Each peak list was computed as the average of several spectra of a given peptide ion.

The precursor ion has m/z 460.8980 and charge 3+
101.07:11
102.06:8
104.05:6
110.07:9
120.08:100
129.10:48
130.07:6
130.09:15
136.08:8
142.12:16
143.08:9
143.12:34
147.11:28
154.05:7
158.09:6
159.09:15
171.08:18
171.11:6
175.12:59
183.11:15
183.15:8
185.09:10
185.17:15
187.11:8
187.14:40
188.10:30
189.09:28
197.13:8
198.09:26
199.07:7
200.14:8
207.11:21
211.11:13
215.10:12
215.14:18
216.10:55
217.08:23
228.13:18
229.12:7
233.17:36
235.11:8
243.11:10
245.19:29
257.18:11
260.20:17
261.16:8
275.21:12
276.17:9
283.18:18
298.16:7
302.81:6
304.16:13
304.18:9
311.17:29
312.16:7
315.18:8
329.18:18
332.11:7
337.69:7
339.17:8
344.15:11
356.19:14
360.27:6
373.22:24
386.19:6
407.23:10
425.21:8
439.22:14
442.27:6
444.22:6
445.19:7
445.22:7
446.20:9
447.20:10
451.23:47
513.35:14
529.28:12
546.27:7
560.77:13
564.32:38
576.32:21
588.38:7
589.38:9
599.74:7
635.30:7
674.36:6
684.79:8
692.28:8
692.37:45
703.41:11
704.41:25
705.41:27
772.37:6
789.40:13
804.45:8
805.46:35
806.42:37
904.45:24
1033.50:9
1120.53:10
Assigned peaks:
102.06  E immonium
120.08  F immonium
129.10  y(1)-H2O
130.09  y(1)-NH3
147.11  y(1)
159.09  W immonium
233.17  a(2)
261.16  b(2)
275.21  y(2)
444.22  y(7)-NH3^2
560.77  y(9)^2
576.32  y(4)
904.45  y(7)
1033.50  y(8)
1120.53  y(9)
Top hit: IFSEDNVDWKK (prob. 0.99)
PTMs: none
Explained intensity: 21%
Order not shown by the fragments: I1-F2, D5-V7, D8-W9

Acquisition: The sample was obtained from Escherichia coli. Fragmentation type: HCD.